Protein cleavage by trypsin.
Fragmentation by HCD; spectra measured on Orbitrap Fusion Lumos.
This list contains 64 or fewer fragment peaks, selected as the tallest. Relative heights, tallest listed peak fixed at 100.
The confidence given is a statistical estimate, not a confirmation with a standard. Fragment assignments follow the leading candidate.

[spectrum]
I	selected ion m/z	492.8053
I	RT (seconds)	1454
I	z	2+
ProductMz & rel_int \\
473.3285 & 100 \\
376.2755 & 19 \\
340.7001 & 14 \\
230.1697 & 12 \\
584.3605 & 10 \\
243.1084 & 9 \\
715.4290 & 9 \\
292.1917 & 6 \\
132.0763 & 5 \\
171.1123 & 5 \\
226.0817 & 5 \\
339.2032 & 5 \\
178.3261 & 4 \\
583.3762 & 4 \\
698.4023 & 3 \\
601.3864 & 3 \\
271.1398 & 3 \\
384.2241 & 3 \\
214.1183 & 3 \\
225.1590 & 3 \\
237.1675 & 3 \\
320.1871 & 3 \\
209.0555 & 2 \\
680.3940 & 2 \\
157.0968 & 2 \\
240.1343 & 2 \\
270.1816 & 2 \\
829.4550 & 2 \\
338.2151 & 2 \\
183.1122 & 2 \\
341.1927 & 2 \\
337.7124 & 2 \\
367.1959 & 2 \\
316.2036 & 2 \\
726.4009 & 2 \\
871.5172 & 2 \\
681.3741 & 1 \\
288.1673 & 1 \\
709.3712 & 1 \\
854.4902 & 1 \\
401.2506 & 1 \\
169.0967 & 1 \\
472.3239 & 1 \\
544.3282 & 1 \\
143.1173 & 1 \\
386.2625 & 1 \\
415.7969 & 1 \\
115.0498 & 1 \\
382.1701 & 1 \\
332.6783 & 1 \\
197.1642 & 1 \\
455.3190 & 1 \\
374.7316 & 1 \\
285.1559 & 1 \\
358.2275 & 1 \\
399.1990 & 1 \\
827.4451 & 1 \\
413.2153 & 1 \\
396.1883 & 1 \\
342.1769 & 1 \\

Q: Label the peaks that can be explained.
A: 376.28 -> y1; 473.33 -> y2; 601.39 -> y3; 715.43 -> y4; 871.52 -> y6; 171.11 -> b2; 270.18 -> b3; 384.22 -> b4; 455.32 -> y2-H2O; 583.38 -> y3-H2O; 584.36 -> y3-NH3; 698.40 -> y4-NH3; 854.49 -> y6-NH3; 367.20 -> b4-NH3; 143.12 -> a2; 157.10 -> internal-GV; 214.12 -> internal-VN; 243.11 -> internal-NQ; 271.14 -> internal-GVN; 342.18 -> internal-VNQ; 399.20 -> internal-GVNQ; 230.17 -> whole tag

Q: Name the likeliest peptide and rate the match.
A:
1. IGVNQPK[TMT6plex] (prob. 0.99)

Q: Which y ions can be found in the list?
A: y1, y2, y3, y4 and y6.

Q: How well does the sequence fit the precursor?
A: Theoretical m/z 492.8056; mass error -0.6 ppm.

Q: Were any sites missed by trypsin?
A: Count: 0.